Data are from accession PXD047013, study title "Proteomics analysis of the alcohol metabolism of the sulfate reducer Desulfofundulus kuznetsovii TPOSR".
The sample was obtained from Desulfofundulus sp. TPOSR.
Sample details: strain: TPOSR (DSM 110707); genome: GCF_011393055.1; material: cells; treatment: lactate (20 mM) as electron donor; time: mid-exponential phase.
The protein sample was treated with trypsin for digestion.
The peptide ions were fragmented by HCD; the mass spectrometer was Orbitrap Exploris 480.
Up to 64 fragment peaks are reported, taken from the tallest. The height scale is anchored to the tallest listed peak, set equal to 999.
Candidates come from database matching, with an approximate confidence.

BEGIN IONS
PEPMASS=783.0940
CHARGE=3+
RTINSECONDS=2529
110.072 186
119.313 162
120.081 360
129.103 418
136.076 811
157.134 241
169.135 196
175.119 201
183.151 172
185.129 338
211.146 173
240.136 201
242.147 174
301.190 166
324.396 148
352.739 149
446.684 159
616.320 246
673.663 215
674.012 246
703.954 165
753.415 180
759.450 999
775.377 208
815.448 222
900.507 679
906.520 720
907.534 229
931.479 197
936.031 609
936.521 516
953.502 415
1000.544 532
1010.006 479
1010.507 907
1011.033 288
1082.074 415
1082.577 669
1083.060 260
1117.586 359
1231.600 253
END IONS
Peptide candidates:
1. LAYEAGLGRGENPIFPNIIFR | 99%
PTMs: none; Molecular formula: C109H167N29O29; Precursor mass error: +5.0 ppm; Matched intensity: 54%; Bond coverage: 10 of 20; Cleavage: one end was not made by the enzyme
Labelled peaks: 120.081: imm(F), 136.076: imm(Y), 157.134: a2, 175.119: y1, 183.151: int. PI-CO, 185.129: b2, 211.146: int. PI, 759.450: y6, 815.448: y14++, 900.507: y16++, 906.520: y7, 936.031: y17++, 1000.544: y18++, 1082.074: y19++, 1082.577: y19++ 13C, 1117.586: b11, 1231.600: b12